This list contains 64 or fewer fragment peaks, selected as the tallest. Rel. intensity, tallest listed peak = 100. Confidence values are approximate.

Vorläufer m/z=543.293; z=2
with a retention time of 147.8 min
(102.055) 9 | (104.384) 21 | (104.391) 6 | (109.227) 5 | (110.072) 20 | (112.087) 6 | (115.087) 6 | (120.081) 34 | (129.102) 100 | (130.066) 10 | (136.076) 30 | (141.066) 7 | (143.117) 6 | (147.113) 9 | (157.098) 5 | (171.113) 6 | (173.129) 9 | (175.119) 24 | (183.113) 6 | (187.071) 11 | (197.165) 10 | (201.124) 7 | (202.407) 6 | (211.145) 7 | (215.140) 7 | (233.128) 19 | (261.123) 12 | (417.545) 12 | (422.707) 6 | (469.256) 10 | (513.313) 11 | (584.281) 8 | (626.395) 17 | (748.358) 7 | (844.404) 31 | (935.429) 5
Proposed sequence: KLPYDFFR - secure, 99%
Monoisotopic mass: 1084.5706 Da
Intensity explained: 30%
Bonds covered: 4 of 7
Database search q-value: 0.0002
Species: Bordetella bronchiseptica
Precursor neutral mass: 1084.571 Da
Residues whose order the peaks leave open: K1-L2, P3-Y4
Peak identities: 120.081 (immonium F); 844.404 (y6+); 136.076 (immonium Y); 175.119 (y1+); 469.256 (y3+); 584.281 (y4+); 422.707 (y6++); 112.087 (immonium R-NH3)

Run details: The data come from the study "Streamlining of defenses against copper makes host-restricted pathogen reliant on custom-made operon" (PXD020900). Taxon: Bordetella bronchiseptica. The sample: material: cells; medium: Stainer-Scholte medium. Proteins were proteolysed with trypsin. MS/MS acquired on Q Exactive.